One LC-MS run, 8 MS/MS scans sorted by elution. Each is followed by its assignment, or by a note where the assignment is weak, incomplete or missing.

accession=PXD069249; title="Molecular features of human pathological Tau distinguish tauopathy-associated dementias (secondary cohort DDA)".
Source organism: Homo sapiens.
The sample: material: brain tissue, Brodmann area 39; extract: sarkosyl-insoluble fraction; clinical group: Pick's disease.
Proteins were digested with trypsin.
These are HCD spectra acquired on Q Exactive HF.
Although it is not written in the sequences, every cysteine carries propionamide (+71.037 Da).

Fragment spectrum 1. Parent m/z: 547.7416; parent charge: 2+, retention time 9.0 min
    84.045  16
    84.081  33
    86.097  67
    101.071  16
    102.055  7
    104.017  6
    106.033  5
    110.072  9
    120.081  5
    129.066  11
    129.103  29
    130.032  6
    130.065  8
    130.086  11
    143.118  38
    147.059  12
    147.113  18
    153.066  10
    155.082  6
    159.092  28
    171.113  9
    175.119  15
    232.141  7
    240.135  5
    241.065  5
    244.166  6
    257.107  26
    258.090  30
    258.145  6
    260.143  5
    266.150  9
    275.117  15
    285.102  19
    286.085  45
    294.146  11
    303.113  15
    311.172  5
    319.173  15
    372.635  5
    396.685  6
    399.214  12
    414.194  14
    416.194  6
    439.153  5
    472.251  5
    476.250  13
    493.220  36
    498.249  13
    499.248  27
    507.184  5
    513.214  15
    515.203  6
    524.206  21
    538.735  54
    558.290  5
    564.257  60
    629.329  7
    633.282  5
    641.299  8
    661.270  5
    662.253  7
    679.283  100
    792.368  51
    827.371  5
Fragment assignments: 84.045 -> Q-NH3 immonium | 86.097 -> L/I immonium | 101.071 -> a(1) | 175.119 -> y(1) | 232.141 -> y(2) | 275.117 -> a(2) | 285.102 -> b(2)-H2O | 286.085 -> b(2)-NH3 | 303.113 -> b(2) | 319.173 -> y(3) | 396.685 -> y(7)++ | 416.194 -> b(3) | 493.220 -> y(4) | 513.214 -> b(4)-H2O | 538.735 -> precursor-H2O++ | 564.257 -> y(5) | 661.270 -> y(6)-H2O | 662.253 -> y(6)-NH3 | 679.283 -> y(6) | 792.368 -> y(7)
Best candidate: QCLN(+0.98)ACSGR [0.99]
Modifications: deamidation on N4
Chemical formula: C41H71N15O16S2
Precursor error: +3.8 ppm
Species: Homo sapiens
Observed mass: 1093.469 Da

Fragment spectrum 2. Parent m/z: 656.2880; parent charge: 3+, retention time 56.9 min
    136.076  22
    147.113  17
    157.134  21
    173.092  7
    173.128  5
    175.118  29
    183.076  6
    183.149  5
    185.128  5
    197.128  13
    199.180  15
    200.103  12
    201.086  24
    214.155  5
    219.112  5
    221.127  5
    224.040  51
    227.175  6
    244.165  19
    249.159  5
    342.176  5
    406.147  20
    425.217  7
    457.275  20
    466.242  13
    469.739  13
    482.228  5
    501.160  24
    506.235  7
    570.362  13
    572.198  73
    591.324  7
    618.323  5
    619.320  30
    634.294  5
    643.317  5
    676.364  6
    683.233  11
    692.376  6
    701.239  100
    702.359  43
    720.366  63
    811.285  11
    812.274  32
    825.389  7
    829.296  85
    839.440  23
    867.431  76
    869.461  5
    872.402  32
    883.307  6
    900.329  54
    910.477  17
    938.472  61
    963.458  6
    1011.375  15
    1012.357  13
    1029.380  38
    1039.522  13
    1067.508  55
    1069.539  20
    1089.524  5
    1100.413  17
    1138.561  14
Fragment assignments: no assignments
Best candidate: unidentified
Observed mass: 1965.842 Da

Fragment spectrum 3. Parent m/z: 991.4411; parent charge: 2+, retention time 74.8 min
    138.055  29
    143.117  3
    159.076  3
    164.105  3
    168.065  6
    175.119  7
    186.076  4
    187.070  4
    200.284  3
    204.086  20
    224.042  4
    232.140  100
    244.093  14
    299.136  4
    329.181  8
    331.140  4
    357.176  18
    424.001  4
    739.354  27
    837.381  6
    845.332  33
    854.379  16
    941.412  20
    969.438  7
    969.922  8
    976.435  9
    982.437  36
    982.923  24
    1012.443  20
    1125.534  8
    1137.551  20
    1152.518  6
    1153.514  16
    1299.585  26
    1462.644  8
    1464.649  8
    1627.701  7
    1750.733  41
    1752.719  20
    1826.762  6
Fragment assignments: 159.076 -> a(2) | 175.119 -> y(1) | 187.070 -> b(2) | 244.093 -> b(3) | 329.181 -> a(4) | 357.176 -> b(4) | 739.354 -> y(6) | 854.379 -> y(7) | 941.412 -> y(8) | 982.437 -> precursor-H2O++ | 982.923 -> precursor-NH3++ | 1012.443 -> y(9) | 1125.534 -> y(10) | 1299.585 -> y(11) | 1462.644 -> y(12)
Best candidate: DAGIYYCLASN(+0.98)NYGMVR [0.98]
Modifications: deamidation on N11
Chemical formula: C86H128N22O28S2
Precursor error: -1.7 ppm
Species: Homo sapiens
Observed mass: 1980.868 Da

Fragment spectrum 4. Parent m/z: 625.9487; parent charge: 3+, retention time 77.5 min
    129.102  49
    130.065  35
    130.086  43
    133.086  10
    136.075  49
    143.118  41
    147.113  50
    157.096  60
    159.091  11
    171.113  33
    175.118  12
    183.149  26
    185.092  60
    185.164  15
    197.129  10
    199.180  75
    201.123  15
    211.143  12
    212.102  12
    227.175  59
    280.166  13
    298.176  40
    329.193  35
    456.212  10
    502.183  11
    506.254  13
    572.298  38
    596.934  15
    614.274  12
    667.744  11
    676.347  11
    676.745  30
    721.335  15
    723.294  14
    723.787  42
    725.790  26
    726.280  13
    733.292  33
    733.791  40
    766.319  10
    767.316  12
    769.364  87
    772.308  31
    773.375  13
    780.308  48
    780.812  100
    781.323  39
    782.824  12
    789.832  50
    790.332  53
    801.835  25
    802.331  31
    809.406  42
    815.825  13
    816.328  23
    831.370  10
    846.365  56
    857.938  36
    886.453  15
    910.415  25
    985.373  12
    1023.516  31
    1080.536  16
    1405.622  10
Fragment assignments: 129.102 -> y(1)-H2O | 130.086 -> y(1)-NH3 | 147.113 -> y(1) | 157.096 -> a(2) | 185.092 -> b(2) | 280.166 -> b(3)-H2O | 298.176 -> b(3) | 502.183 -> y(8)++ | 596.934 -> y(15)+++ | 667.744 -> y(11)-H2O++ | 676.347 -> y(6) | 676.745 -> y(11)++ | 733.292 -> y(12)++ | 733.791 -> y(12)++ 13C | 781.323 -> y(13)-NH3++ | 789.832 -> y(13)++ | 790.332 -> y(13)++ 13C | 846.365 -> y(14)++
Best candidate: SPLIIFSDCDMNNAVK + a calcium ion in place of two protons (+37.947 Da) (site open) [0.40]
Observed mass: 1874.824 Da

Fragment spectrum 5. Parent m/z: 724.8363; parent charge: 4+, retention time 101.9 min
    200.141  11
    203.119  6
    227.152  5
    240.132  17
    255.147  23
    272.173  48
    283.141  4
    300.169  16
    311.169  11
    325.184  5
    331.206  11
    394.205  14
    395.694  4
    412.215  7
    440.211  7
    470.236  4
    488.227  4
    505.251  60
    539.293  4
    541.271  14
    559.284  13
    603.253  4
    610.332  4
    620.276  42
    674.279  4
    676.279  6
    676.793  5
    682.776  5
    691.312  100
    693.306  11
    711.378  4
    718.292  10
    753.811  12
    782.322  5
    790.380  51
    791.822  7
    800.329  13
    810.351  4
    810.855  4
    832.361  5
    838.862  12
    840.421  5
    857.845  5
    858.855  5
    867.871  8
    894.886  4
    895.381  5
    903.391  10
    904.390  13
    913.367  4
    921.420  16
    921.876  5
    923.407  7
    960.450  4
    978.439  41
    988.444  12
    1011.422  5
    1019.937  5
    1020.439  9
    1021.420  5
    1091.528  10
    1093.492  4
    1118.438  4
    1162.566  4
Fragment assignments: 240.132 -> internal PAA | 272.173 -> a(2) | 300.169 -> b(2) | 311.169 -> internal PAAA | 325.184 -> internal PVQ | 331.206 -> y(3) | 395.694 -> y(7)++ | 412.215 -> internal PAAAT | 488.227 -> y(4)-NH3 | 505.251 -> y(4) | 539.293 -> b(5) | 559.284 -> internal PAAATF | 603.253 -> y(5)-NH3 | 610.332 -> b(6) | 620.276 -> y(5) | 674.279 -> y(6)-NH3 | 691.312 -> y(6) | 711.378 -> b(7) | 790.380 -> y(7) | 904.390 -> y(8)-NH3 | 913.367 -> y(18)-NH3++ | 921.420 -> y(8) | 921.876 -> y(18)++ | 978.439 -> y(9) | 1011.422 -> y(20)-NH3++ | 1019.937 -> y(20)++ | 1020.439 -> y(20)++ 13C | 1091.528 -> y(10) | 1162.566 -> y(11)
Best candidate: WLPAAATFPVQDP(+15.99)ASGAALGMVADCGVR, carrying a calcium ion in place of two protons (+37.947 Da) at an undetermined site [0.35] / WLPAAATFP(+15.99)VQDPASGAALGMVADCGVR + a calcium ion in place of two protons (+37.947 Da) (site open) [0.05]
Localization is not certain.
Observed mass: 2895.316 Da

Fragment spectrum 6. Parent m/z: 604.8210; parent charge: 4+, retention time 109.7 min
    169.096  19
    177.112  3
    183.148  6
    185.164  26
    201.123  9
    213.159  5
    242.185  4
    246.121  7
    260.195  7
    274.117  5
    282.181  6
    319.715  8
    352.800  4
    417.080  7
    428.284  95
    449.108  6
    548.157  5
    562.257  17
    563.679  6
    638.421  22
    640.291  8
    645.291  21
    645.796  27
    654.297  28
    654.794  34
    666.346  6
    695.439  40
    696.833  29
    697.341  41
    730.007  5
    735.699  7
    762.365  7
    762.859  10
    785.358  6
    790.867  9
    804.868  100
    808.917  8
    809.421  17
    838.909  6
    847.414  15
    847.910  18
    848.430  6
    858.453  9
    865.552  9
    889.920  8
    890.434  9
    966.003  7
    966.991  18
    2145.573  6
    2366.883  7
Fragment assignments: 185.164 -> a(2) | 213.159 -> b(2) | 242.185 -> y(2)-H2O | 260.195 -> y(2) | 282.181 -> b(3)-H2O | 319.715 -> y(6)++ | 428.284 -> y(4) | 638.421 -> y(6) | 695.439 -> y(7) | 808.917 -> y(16)++ | 858.453 -> y(17)++ | 865.552 -> y(9) | 966.003 -> y(19)++
Best candidate: IVSWSQVGVEPSIMGIGPIPAIK, carrying a calcium ion in place of two protons (+37.947 Da) at an undetermined site [0.40]
Observed mass: 2415.255 Da

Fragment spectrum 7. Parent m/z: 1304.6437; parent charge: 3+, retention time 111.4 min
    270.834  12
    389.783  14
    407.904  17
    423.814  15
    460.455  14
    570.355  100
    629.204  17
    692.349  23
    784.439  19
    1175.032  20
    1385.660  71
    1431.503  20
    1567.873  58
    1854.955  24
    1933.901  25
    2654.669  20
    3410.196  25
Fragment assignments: 570.355 -> y(5) | 784.439 -> y(14)++ | 1385.660 -> b(11) | 1567.873 -> y(14)
Best candidate: QTRPVQSWLCDPDAMEQGETPLTMLQSQVPNIVK with an M+1 precursor [0.60]
Observed mass: 3910.909 Da (M+1 peak)

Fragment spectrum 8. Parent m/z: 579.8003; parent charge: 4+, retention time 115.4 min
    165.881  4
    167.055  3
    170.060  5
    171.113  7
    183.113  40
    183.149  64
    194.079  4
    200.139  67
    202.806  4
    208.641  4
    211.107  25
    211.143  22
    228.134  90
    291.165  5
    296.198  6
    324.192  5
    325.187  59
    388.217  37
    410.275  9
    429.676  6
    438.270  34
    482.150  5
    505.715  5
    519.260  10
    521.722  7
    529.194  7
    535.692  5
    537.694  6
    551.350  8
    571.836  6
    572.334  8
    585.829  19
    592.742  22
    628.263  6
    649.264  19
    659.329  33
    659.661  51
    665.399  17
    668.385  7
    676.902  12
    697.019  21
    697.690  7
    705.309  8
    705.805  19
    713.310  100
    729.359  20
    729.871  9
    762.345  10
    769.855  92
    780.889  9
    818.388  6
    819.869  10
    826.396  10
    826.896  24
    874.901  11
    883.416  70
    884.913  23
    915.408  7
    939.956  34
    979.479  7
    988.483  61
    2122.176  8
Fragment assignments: 171.113 -> internal IG | 183.149 -> internal LP-CO | 200.139 -> a(2) | 211.107 -> b(2)-NH3 | 211.143 -> internal LP | 228.134 -> b(2) | 291.165 -> y(3) | 324.192 -> b(3)-NH3 | 325.187 -> internal NLP | 388.217 -> y(4) | 410.275 -> a(4) | 438.270 -> b(4) | 519.260 -> y(5) | 551.350 -> b(5) | 592.742 -> y(10)++ | 628.263 -> y(11)++ | 665.399 -> b(6) | 713.310 -> y(13)++ | 769.855 -> y(14)++ | 826.396 -> y(15)++ | 874.901 -> y(16)-NH3++ | 883.416 -> y(16)++ | 939.956 -> y(17)++ | 979.479 -> y(18)-H2O++ | 988.483 -> y(18)++
Best candidate: LNLPINIIGLAPLCENMPSGK plus a calcium ion in place of two protons (+37.947 Da), site not determined [0.90]
Species: Homo sapiens
Observed mass: 2315.172 Da